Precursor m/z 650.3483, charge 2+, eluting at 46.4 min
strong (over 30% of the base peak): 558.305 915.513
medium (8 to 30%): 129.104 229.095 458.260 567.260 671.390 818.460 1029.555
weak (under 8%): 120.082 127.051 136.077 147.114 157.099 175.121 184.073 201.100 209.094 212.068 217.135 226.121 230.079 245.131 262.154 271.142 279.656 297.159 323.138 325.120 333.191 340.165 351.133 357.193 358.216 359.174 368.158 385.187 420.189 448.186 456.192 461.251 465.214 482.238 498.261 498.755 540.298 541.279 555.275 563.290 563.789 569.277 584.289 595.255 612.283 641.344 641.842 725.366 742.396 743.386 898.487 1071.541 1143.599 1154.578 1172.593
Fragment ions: {"imm. F": 120.082, "a2": 129.104, "b2": 157.099, "y1": 175.121, "NN-CO internal": 201.100, "PF-CO internal": 217.135, "PQ internal": 226.121, "NN internal": 229.095, "PF internal": 245.131, "y2": 262.154, "b3": 271.142, "PQA internal": 297.159, "y3": 333.191, "a4": 357.193, "PFL internal": 358.216, "NPF internal": 359.174, "b4-NH3": 368.158, "b4": 385.187, "y8^2": 458.260, "y4": 461.251, "b5-NH3": 465.214, "b5": 482.238, "y5-H2O": 540.298, "y5-NH3": 541.279, "y5": 558.305, "y10-NH3^2": 563.789, "b6-NH3": 612.283, "parent-H2O^2": 641.344, "parent-NH3^2": 641.842, "y6": 671.390, "b7-NH3": 725.366, "b7": 742.396, "y7": 818.460, "y8-NH3": 898.487, "y8": 915.513, "y9": 1029.555, "y10": 1143.599}
Sequences that fit:
- GVNNPFLPQASR | 0.99
Elemental formula: C57H90N18O17
Precursor error: +6.9 ppm
Bonds covered: 10 of 11
Protein: N-acetylglucosamine-1-phosphotransferase subunit gamma (GNPTG, Q9UJJ9)
Taxon: Homo sapiens
Neutral mass: 1298.682 Da
Stretches of unproven order: G1-V2

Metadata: The sample was obtained from Homo sapiens. These are HCD spectra.